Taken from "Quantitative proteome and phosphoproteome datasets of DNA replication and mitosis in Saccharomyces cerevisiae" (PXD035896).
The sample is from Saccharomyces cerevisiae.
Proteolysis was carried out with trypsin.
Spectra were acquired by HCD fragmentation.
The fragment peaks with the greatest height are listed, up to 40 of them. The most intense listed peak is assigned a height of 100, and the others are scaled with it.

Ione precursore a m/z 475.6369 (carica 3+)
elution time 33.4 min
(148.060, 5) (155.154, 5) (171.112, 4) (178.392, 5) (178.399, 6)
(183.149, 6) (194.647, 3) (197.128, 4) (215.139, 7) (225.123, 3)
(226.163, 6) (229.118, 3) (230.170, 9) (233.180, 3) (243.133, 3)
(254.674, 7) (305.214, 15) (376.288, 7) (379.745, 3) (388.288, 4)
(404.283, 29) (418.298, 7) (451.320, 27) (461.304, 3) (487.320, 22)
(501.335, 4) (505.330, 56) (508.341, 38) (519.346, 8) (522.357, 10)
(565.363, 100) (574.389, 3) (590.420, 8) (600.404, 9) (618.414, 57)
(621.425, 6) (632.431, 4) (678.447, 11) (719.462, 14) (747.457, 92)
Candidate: [+304.2071]-VTLELGGK[+304.2071]
Reliability: firm
Not ruled out: none
Elemental formula: C52[13C]14H115N11[15N]4O18
Theoretical neutral mass: 1423.8896 Da
Error: -0.5 ppm
Intensity explained: 85%
Bonds covered: 7 of 7
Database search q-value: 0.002
Observed mass: 1423.889 Da
Residues whose order the peaks leave open: none
Peak labels: y3 at 565.36, b4 at 747.46, b3 at 618.41, b2 at 505.33, y2 at 508.34, b1 at 404.28, y1 at 451.32, b2-H2O at 487.32, intact tag at 305.21, a4 at 719.46, y4 at 678.45, b3-H2O at 600.40, a3 at 590.42, int(TL) at 215.14, y2 2+ at 254.67, a1 at 376.29, y1 2+ at 226.16, int(TL-H2O) at 197.13, int(LG) at 171.11, int(LE-H2O) at 225.12, int(LE) at 243.13